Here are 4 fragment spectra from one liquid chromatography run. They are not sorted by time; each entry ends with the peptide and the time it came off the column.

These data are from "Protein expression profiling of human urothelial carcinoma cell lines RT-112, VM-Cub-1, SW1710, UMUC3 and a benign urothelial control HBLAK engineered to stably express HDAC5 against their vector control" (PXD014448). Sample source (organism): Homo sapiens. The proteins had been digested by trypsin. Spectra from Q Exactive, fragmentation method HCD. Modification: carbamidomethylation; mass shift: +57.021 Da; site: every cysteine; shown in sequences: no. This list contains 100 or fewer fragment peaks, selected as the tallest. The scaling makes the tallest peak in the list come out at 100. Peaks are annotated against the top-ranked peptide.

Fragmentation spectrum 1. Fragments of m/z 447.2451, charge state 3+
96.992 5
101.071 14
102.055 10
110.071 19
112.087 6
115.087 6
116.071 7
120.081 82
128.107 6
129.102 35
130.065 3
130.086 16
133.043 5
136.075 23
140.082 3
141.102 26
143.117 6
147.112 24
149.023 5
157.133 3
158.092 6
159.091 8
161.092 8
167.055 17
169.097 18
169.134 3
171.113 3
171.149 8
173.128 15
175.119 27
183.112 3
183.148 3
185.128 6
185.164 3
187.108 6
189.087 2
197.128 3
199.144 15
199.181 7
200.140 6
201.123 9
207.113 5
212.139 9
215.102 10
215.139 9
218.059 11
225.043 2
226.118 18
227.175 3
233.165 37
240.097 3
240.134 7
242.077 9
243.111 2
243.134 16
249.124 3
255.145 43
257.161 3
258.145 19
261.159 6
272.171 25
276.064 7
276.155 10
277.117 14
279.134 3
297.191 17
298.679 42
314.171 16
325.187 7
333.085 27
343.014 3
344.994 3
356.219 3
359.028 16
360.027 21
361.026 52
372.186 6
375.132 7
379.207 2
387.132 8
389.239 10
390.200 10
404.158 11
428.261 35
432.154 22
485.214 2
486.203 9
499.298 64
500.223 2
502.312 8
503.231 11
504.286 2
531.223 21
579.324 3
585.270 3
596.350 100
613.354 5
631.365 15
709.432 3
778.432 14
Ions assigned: {"y1 +R": 175.119, "y2 +P": 272.171, "y4 +IN": 499.298, "y5 +P": 596.350, "y5++": 298.679, "y6 +I": 709.432, "b2 +KQ": 257.161, "y1-NH3": 158.092, "y2-NH3": 255.145, "y5-NH3": 579.324, "b2-NH3": 240.134, "b2-H2O++": 120.081, "int. PIN": 325.187, "int. MQD": 375.132, "imm(Q)": 101.071, "imm(R-NH3)": 112.087}
Proposed peptides:
1) KQMQDIPINPR: highly likely
Likely also present: LFELLEK, charge 2, m/z 446.26; its peaks: y1 147.112, b2 261.159, y2 276.155, y3 389.239, b3 390.200, y5 631.365, y6 778.432
Eluted at 59.1 min

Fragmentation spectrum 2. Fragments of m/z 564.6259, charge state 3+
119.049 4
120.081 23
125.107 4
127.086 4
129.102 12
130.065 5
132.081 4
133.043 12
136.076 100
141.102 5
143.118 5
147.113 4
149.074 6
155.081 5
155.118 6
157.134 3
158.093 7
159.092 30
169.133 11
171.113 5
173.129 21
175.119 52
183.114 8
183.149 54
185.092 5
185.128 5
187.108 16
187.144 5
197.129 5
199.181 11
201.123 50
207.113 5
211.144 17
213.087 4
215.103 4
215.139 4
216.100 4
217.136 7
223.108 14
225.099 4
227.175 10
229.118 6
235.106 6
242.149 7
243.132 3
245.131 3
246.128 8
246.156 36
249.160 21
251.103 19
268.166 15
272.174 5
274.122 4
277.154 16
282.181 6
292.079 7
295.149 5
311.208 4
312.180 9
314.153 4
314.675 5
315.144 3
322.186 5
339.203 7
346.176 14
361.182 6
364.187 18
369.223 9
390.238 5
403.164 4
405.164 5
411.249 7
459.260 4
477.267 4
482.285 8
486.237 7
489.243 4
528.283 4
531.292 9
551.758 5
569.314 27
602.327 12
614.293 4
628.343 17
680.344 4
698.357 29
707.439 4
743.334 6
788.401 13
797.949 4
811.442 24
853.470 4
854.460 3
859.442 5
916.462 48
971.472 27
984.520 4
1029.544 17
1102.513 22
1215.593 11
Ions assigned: {"y1 +R": 175.119, "y2 +H": 312.180, "y3 +V": 411.249, "y4 +A": 482.285, "y5 +S": 569.314, "y6 +E": 698.357, "y7 +L": 811.442, "y8 +C": 971.472, "y8++": 486.237, "y9 +M": 1102.513, "y9++": 551.758, "y10 +L": 1215.593, "b2 +LS": 201.123, "b3 +Y": 364.187, "b4 +L": 477.267, "y1-NH3": 158.093, "y2-NH3": 295.149, "y6-H2O": 680.344, "b2-H2O": 183.114, "b3-H2O": 346.176, "b4-H2O": 459.260, "a2": 173.129, "int. YLL": 390.238, "int. CLE": 403.164, "int. LMC": 405.164, "imm(C(cam))": 133.043, "imm(Y)": 136.076}
Proposed peptides:
1) LSYLLMCLESAVHR: almost certain
Eluted at 89.7 min

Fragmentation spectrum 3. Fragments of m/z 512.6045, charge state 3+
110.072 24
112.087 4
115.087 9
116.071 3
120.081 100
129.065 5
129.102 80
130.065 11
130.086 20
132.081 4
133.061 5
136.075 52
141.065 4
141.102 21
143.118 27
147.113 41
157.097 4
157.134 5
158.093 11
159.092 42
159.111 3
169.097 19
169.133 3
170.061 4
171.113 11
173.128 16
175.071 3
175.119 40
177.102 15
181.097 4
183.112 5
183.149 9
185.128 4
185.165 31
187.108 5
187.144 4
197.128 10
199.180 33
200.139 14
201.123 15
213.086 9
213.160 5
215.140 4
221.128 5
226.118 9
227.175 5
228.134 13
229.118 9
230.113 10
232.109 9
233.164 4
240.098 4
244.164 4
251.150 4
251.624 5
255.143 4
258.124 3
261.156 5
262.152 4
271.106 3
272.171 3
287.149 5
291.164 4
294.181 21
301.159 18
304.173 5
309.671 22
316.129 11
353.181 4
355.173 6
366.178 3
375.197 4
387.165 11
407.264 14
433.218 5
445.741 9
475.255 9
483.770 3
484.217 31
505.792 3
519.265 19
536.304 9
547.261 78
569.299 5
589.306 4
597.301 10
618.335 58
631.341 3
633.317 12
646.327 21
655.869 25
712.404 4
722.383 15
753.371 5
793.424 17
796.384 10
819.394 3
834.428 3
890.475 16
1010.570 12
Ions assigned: {"y1 +K": 147.113, "y2 +F": 294.181, "y3 +I": 407.264, "y4 +E": 536.304, "y5 +W": 722.383, "y6 +A": 793.424, "y7 +P": 890.475, "y7++": 445.741, "b2 +FR": 304.173, "b3 +E": 433.218, "b4 +N": 547.261, "b5 +V": 646.327, "y1-H2O": 129.102, "y1-NH3": 130.086, "y5-NH3++": 353.181, "b2-NH3": 287.149, "a4": 519.265, "a5": 618.335, "int. PAW": 355.173, "int. AWE": 387.165, "int. PAWE": 484.217, "int. PAWEI": 597.301, "imm(R-NH3)": 112.087, "imm(F)": 120.081, "imm(W)": 159.092}
Proposed peptides:
1) FRENVPAWEIFK: almost certain
Eluted at 61.1 min

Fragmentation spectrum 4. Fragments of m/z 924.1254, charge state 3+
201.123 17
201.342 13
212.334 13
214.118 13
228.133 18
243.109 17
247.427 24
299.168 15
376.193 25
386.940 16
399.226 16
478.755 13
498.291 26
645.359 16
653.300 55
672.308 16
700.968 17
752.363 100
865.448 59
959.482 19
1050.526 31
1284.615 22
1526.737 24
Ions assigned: {"y3 +SNR": 376.193, "y5 +NY": 653.300, "y6 +V": 752.363, "y7 +I": 865.448, "y9 +NA": 1050.526, "y11 +SF": 1284.615, "y13 +NQ": 1526.737, "b4": 399.226, "b5 +V": 498.291, "b6 +F": 645.359, "b8 +WQ": 959.482, "int. TV": 201.123, "int. VN": 214.118, "int. NQ": 243.109, "int. NAI": 299.168}
Proposed peptides:
1) TPTVVFWQWVNQSFNAIVNYSNR: highly likely
Eluted at 130.8 min